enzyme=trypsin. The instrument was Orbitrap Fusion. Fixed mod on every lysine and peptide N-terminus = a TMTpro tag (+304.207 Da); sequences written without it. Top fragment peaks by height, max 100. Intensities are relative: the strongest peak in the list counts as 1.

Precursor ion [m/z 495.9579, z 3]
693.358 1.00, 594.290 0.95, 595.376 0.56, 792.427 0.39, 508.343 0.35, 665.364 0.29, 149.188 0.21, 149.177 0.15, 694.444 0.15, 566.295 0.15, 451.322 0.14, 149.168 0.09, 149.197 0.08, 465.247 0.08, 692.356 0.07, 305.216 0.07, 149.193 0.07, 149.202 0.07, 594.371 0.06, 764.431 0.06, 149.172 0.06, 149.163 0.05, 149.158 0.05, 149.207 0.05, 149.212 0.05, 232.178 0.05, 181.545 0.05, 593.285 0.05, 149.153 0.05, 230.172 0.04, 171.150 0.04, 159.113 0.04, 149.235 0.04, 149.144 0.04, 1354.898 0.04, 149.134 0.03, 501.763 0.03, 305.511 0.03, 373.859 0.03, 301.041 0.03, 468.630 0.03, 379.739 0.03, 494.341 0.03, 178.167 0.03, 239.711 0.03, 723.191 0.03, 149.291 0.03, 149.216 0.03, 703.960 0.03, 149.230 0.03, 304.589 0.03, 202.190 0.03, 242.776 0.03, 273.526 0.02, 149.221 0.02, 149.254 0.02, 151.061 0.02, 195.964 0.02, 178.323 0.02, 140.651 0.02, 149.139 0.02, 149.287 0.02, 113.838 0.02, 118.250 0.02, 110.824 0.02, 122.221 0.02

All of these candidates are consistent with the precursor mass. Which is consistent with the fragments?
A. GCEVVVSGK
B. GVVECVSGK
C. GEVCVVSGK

Candidate A, GCEVVVSGK.

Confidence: 99%
Peak labels:
| m/z | ion |
|---|---|
| 693.36 | b4 |
| 594.29 | b3 |
| 595.38 | y3 |
| 792.43 | b5 |
| 508.34 | y2 |
| 665.36 | a4 |
| 694.44 | y4 |
| 566.30 | a3 |
| 451.32 | y1 |
| 465.25 | b2 |
| 305.22 | whole tag |
| 764.43 | a5 |